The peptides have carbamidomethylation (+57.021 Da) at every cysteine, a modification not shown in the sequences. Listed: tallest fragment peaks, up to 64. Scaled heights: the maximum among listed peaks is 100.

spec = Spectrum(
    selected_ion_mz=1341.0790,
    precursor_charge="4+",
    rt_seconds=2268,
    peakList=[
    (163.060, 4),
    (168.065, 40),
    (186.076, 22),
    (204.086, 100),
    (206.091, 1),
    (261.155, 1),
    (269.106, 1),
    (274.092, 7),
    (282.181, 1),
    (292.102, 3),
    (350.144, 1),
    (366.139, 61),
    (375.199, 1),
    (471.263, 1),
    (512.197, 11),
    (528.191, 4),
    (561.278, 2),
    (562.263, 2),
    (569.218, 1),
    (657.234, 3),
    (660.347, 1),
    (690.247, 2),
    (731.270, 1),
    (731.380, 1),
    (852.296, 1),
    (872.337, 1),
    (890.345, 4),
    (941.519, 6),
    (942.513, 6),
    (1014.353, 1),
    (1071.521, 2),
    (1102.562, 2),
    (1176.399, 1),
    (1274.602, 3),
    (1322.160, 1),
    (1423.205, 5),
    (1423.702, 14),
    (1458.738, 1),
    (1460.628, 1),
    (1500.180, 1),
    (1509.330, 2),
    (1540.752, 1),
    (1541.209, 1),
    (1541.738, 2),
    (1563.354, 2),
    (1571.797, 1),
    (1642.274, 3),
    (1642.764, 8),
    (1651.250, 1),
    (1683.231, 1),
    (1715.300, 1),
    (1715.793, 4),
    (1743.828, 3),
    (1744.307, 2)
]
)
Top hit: MHYDQSQPPYYNVTAMNVPIAVWNGGK with an N-glycan of about 2280 Da, composition not settled, taking the precursor as the M+1 isotope peak (probable, 90%)
Neutral mass: 5360.287 Da
Explained peaks:
m/z 168.07: ox HexNAc-2H2O
m/z 186.08: ox HexNAc-H2O
m/z 204.09: ox HexNAc
m/z 261.16: y3
m/z 269.11: b2
m/z 282.18: internal PIA
m/z 366.14: ox HexHexNAc
m/z 375.20: y4
m/z 471.26: y9 2+
m/z 512.20: ox HexHexNAcFuc
m/z 528.19: ox Hex2HexNAc
m/z 561.28: y5
m/z 660.35: y6
m/z 731.38: y7
m/z 872.34: b7-H2O
m/z 890.35: b7
m/z 941.52: y9
m/z 1642.27: Y1 2+
m/z 1642.76: Y1 2+ 13C
m/z 1715.30: Y1+Fuc 2+
m/z 1715.79: Y1+Fuc 2+ 13C

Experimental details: Digest: trypsin. MS2 fragmentation method: HCD.